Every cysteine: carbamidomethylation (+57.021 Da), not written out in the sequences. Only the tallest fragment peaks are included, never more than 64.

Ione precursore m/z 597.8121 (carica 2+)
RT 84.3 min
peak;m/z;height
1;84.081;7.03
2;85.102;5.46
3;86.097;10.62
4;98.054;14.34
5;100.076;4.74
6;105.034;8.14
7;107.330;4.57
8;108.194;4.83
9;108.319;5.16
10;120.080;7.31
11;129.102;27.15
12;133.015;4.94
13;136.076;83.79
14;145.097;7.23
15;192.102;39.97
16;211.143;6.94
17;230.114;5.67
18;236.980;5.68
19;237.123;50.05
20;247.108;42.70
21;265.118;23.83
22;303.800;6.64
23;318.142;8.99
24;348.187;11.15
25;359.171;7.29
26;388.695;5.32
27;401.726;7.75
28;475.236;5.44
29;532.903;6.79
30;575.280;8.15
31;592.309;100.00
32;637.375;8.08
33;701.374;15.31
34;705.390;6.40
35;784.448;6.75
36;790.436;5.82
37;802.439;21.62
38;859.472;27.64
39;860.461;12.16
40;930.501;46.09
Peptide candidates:
1. YTAGPLPFNSK: 0.99
Modifications: none | Calculated monoisotopic mass: 1193.6081 Da | Explained intensity: 74% | Backbone bonds with an ion: 6 of 10 | Peptide ends: one end was not made by the enzyme
Interpreted peaks:
84.081,immonium K-NH3
86.097,immonium L/I
120.080,immonium F
129.102,y1-H2O+
136.076,immonium Y
211.143,PL internal
230.114,TAG internal
237.123,a2+
247.108,b2-H2O+
265.118,b2+
318.142,b3-H2O+
348.187,y3+
359.171,PFN internal
401.726,y7++
575.280,y5-NH3+
592.309,y5+
705.390,y6+
802.439,y7+
859.472,y8+
930.501,y9+

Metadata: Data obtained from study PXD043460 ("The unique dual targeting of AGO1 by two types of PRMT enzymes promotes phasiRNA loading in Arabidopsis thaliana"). The biological material was derived from Arabidopsis thaliana. The study examines arginine methylation of the Arabidopsis silencing effector AGO1 and the PRMT enzymes responsible. An AGO1 protein band excised from SDS-PAGE was digested and analysed by LC-MS/MS to map symmetric and asymmetric arginine dimethylation sites. The sample: extract: in-gel trypsin digest. Proteolysis: trypsin. The peptides were measured on Q Exactive.